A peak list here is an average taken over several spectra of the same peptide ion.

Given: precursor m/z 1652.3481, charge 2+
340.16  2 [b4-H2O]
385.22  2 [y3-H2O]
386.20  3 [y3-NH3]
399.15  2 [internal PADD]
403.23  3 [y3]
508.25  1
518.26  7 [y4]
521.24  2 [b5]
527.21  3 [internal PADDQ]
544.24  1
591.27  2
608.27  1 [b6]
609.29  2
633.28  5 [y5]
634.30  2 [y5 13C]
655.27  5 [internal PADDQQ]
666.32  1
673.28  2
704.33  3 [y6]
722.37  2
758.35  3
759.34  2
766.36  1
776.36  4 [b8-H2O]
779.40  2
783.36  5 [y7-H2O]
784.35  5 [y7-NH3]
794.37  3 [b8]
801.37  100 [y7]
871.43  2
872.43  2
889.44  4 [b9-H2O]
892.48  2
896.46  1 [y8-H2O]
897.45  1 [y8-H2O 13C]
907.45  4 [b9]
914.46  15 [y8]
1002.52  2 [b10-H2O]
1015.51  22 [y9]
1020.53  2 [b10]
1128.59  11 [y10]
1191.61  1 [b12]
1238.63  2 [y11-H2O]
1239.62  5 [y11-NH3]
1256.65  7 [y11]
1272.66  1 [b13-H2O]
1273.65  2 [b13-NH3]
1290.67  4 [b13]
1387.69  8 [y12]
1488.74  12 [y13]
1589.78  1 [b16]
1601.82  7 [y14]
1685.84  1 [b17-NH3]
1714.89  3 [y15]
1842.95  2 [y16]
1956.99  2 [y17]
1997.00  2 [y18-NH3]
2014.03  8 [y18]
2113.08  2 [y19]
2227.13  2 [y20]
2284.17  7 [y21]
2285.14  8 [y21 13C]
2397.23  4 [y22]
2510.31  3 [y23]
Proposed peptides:
1. GQTAYSSVILGNVGNQLLTMQITLPADDQQK: high, 99%
Modifications: none
Matched intensity: 93%
Backbone bonds with an ion: 23 of 30
Stretches of unproven order: G1-Y5, S7-V8, Q29-K31

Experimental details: The sample was obtained from Escherichia coli. Fragmentation = HCD.